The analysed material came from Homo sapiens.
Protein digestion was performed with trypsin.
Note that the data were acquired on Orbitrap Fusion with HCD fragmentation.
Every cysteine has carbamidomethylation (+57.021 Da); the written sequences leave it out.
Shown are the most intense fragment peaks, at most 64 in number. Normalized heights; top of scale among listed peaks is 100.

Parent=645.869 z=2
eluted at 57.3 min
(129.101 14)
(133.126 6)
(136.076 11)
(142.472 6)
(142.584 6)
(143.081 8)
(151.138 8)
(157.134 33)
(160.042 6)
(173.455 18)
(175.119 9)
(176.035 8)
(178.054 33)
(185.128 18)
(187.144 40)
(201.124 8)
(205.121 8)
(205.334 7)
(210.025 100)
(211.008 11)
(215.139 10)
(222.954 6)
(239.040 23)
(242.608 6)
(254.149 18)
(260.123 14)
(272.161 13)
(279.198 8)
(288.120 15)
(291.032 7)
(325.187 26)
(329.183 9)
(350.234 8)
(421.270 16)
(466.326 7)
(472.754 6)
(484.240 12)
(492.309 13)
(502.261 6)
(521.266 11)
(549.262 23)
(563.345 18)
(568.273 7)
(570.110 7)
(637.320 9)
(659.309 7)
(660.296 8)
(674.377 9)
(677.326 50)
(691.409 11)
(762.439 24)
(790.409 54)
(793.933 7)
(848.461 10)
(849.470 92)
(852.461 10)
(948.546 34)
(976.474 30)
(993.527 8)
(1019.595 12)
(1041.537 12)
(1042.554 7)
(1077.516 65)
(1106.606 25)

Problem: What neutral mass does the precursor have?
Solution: Mass (neutral) 1289.723 Da, computed as (m/z − 1.00728) × 2.

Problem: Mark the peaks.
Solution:
151.138,y1
279.198,y2
350.234,y3
421.270,y4
492.309,y5
563.345,y6
691.409,y7
762.439,y8
849.470,y9
948.546,y10
1019.595,y11
1106.606,y12
185.128,b2
272.161,b3
133.126,y1-H2O
674.377,y7-NH3
254.149,b3-H2O
325.187,b4-H2O
852.461,b10-H2O
157.134,a2
329.183,internal AVSA

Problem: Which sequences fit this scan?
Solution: ALSAVSAQAAAAQK(+4) (confident)

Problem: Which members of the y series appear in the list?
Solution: y1, y2, y3, y4, y5, y6, y7, y8, y9, y10, y11 and y12.

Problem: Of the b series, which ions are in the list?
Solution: b2 and b3.

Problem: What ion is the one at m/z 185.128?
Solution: Identity of m/z 185.128: b2 - the first 2 residues (AL), charge 1+.